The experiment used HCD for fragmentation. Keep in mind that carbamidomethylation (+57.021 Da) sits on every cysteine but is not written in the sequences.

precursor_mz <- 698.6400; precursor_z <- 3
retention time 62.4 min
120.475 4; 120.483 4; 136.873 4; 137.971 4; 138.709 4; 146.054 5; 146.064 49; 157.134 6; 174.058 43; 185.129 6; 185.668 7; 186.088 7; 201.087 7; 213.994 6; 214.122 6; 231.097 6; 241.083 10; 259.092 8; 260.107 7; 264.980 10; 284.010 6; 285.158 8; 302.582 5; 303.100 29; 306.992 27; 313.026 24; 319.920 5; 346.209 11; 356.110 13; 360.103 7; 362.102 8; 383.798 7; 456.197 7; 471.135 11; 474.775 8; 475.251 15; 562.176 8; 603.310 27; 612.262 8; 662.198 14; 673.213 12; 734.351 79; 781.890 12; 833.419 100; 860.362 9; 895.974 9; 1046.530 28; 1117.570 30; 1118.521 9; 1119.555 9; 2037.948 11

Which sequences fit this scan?
(+42.01)-MEEDDMALANVVMQEAQK
P(correct): 90%

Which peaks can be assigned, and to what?
346.209 = y3; 475.251 = y4; 603.310 = y5; 734.351 = y6; 833.419 = y7; 1046.530 = y9; 1117.570 = y10; 174.058 = b1; 303.100 = b2; 662.198 = b5; 146.064 = a1; 157.134 = AL-28 internal; 185.129 = AL internal; 186.088 = AN internal; 201.087 = EA internal; 231.097 = EE-28 internal; 241.083 = EE-18 internal; 259.092 = EE internal; 260.107 = MQ internal; 285.158 = ANV internal; 360.103 = EDD internal; 362.102 = DDM internal

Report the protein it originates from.
Condensin-2 complex subunit D3 (NCAPD3, P42695), residues 1169 to 1186.

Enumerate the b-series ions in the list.
b1, b2 and b5.